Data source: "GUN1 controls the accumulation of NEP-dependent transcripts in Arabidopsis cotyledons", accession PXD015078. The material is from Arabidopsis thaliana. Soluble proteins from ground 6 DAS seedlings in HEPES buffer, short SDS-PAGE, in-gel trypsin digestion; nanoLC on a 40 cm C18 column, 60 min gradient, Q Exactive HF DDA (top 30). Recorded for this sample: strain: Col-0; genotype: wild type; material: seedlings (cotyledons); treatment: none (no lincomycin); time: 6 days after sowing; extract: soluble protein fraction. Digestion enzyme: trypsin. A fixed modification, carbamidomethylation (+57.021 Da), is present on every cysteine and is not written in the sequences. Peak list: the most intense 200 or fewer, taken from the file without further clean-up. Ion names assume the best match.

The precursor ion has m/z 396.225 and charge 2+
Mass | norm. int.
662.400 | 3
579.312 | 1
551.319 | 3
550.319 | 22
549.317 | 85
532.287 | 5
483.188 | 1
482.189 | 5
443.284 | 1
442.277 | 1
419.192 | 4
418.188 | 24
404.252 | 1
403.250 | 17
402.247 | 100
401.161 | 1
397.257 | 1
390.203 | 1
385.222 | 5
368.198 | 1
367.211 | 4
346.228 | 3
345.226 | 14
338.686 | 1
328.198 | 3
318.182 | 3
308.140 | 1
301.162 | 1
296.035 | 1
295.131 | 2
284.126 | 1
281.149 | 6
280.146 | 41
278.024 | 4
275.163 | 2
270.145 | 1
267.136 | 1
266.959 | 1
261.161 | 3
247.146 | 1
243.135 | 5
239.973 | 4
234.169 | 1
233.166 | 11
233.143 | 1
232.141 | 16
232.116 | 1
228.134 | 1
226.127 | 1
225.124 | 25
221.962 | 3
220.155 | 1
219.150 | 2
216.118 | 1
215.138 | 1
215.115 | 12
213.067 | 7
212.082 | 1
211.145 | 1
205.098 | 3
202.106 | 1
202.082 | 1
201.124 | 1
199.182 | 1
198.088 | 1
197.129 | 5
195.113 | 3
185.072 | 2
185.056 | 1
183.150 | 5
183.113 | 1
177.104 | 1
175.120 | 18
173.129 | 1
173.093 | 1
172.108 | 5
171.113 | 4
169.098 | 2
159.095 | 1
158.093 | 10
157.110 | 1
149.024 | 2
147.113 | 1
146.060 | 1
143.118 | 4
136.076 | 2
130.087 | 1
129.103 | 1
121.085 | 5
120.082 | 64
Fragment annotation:
175.120	y1 +R
232.141	y2 +G
345.226	y3 +L
402.247	y4 +G
549.317	y5 +F
275.163	y5^2
662.400	y6 +L
243.135	b2 +(ac)-SL
390.203	b3 +F
157.110	y1-18
158.093	y1-17
215.115	y2-17
328.198	y3-17
385.222	y4-17
532.287	y5-17
225.124	b2-18
215.138	a2
143.118	GL-28 internal
171.113	GL internal
177.104	FG-28 internal
205.098	FG internal
228.134	GLG internal
233.166	LF-28 internal
261.161	LF internal
318.182	LFG internal
120.082	Imm-F
121.085	Imm-F isotope
159.095	y1-17 isotope
216.118	y2-17 isotope
226.127	b2-18 isotope
233.143	y2 isotope
234.169	LF-28 internal isotope
346.228	y3 isotope
403.250	y4 isotope
404.252	y4 2nd isotope
550.319	y5 isotope
551.319	y5 2nd isotope
Sequences that fit:
1. (ac)-SLFGLGR (confidence 99%)
Molecular formula: C36H58N10O10; Theoretical neutral mass: 790.4337 Da; Explained intensity: 73%; Bond coverage: 6 of 6; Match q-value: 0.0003; Measured neutral mass: 790.435 Da; Order not shown by the fragments: none